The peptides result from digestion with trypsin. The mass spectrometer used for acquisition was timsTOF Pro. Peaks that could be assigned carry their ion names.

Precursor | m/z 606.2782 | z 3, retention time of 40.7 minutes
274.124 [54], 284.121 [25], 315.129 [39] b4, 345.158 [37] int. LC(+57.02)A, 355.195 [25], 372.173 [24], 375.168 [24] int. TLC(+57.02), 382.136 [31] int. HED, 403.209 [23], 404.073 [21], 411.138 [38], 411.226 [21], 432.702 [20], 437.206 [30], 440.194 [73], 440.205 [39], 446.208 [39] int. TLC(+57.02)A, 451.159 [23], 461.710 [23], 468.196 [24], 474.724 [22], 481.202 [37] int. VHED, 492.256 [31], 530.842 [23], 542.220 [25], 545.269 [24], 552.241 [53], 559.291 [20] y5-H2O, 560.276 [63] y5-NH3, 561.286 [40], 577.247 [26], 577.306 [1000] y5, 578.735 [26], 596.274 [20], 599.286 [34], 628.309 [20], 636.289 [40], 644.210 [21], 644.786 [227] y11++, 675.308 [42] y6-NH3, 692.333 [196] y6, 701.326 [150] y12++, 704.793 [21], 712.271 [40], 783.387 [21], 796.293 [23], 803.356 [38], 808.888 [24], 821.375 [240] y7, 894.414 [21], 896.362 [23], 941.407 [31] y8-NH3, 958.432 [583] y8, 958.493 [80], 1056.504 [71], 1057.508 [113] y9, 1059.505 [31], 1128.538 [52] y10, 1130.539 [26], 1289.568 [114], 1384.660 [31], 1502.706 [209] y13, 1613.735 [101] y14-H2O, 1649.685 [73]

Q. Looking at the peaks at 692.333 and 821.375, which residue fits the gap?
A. A residue mass of 129.043, that of glutamate (E), matches the observed gap of 129.042.

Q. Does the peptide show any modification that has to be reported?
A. Modified: yes (carbamidomethylation on C7).

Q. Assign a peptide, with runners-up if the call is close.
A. GGAETLC(+57.02)AVHEDPSFAR
Conf.: 99%

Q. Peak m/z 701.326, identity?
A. The annotation at m/z 701.326 is y12++, which stands for the last 12 residues (LCAVHEDPSFAR), charge 2+.